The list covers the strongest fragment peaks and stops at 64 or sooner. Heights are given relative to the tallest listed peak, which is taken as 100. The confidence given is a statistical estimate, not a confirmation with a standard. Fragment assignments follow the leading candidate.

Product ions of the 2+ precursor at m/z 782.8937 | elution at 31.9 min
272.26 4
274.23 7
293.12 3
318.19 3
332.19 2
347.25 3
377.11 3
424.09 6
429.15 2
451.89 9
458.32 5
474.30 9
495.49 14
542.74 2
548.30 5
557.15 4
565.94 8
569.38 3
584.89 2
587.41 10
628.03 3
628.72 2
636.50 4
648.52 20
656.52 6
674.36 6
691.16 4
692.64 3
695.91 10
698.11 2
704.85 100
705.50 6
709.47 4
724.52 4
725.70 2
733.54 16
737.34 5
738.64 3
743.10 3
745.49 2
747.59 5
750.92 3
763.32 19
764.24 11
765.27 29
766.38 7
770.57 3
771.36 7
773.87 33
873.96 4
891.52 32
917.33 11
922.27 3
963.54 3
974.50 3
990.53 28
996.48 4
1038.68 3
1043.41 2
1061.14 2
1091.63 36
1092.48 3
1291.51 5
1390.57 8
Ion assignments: y12(2+) at 704.85, y9 at 1091.63, parent-H2O(2+) at 773.87, y7 at 891.52, y8 at 990.53, y5 at 648.52, y6 at 763.32, y13(2+) at 733.54, b9 at 917.33, y6 M+1 at 764.24, y12-H2O(2+) at 695.91, b5 at 474.30, y2 at 274.23, b7 at 674.36, b12 at 1291.51, y9 M+1 at 1092.48, b4-H2O at 293.12, y10(2+) at 628.03, y6-H2O at 745.49
Sequence: VGPGYTVQDSC[+71.0371]IVR
How sure: likely

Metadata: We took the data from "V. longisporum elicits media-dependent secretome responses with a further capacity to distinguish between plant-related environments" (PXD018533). Biological source: Verticillium longisporum. Sample conditions: strain: Vl43; material: culture supernatant (exoproteome); medium: simulated xylem medium; time: 4 days in test medium after 4 days pre-culture. Enzymatic digestion was performed using trypsin. Note that the data were acquired on LTQ Orbitrap Velos with CID fragmentation. Fragments were measured at unit resolution, so match them within 0.5 m/z.